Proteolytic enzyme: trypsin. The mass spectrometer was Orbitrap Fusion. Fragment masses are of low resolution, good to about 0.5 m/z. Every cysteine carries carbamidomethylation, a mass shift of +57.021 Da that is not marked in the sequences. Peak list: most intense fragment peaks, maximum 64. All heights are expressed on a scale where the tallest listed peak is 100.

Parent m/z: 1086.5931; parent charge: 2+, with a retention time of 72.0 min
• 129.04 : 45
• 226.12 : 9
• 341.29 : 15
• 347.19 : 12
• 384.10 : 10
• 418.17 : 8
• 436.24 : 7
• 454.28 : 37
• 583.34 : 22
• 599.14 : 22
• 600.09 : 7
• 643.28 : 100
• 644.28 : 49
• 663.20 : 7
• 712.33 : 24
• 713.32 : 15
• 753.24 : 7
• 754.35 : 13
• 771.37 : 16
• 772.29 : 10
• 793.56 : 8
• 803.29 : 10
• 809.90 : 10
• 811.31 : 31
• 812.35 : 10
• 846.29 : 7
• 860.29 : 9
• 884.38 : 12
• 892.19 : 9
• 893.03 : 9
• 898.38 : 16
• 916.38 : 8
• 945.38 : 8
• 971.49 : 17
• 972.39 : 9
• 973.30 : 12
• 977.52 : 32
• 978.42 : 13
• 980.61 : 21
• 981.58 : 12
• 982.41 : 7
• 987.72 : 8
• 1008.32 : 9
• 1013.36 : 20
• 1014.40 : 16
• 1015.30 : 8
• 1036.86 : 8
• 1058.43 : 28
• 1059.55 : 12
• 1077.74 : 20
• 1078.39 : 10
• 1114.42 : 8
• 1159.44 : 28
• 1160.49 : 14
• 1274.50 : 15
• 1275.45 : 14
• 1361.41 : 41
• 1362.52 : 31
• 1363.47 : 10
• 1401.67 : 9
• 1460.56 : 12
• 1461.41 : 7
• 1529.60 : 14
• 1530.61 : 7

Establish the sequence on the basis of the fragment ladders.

Converting the precursor at m/z 1086.5931 (2+) to neutral mass gives 2171.172 Da.

Stepping through the y ions from the C-terminus, beginning from water plus a proton (19.018):
y ion 347.19: +328.17 = unidentified residues
y ion 418.17: +70.98 = A
y ion 643.28: +225.11 = a gap that may be K/Q + P (this step gives no order)
y ion 771.37: +128.09 = K/Q
y ion 884.38: +113.01 = L/I
y ion 971.49: +87.11 = S
y ion 1058.43: +86.94 = S
y ion 1159.44: +101.01 = T
y ion 1274.50: +115.06 = D
y ion 1361.41: +86.91 = S
y ion 1460.56: +99.15 = V
From the last y ion to the intact peptide (MH+): 711.62 = unidentified residues

From the N-terminus, the b series, with one proton (1.007) as its origin:
b ion 341.29: +340.28 = unidentified residues
b ion 454.28: +112.99 = L/I
b ion 583.34: +129.06 = E
b ion 712.33: +128.99 = E
b ion 811.31: +98.98 = V
b ion 898.38: +87.07 = S
b ion 1013.36: +114.98 = D
b ion 1114.42: +101.06 = T
b ion 1401.67: +287.25 = a gap that may be M + R, or T + W (this step gives no order)
b ion 1529.60: +127.93 = K/Q

These steps get as far as <gap 340.28>LEEVSDTSSL(K/Q)<gap 225.11>A<gap 328.17>, leaving the gaps open. I and L are not distinguished.

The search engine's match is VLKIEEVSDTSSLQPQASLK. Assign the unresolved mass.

Gap 340.28 -> VLK (340.247)
Gap 225.11 -> PQ (225.111)
Gap 328.17 -> SLK (328.211)
The whole peptide comes to 2171.169 Da, against 2171.172 measured.

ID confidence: almost certain, 99%
Assignments: 129.04: y1-H2O, 341.29: b3, 347.19: y3, 418.17: y4, 436.24: b4-H2O, 454.28: b4, 583.34: b5, 643.28: y6, 644.28: y6 13C, 712.33: b6, 713.32: b6 13C, 753.24: y7-H2O, 754.35: y7-NH3, 771.37: y7, 772.29: y7 13C, 793.56: b7-H2O, 811.31: b7, 812.35: b7 13C, 884.38: y8, 898.38: b8, 916.38: y17++, 971.49: y9, 972.39: y9 13C, 980.61: y18++, 1013.36: b9, 1036.86: y19++, 1058.43: y10, 1059.55: y10 13C, 1077.74: prec-H2O++, 1114.42: b10, 1159.44: y11, 1160.49: y11 13C, 1274.50: y12, 1275.45: y12 13C, 1361.41: y13, 1362.52: y13 13C, 1401.67: b13, 1460.56: y14, 1461.41: y14 13C, 1529.60: b14, 1530.61: b14 13C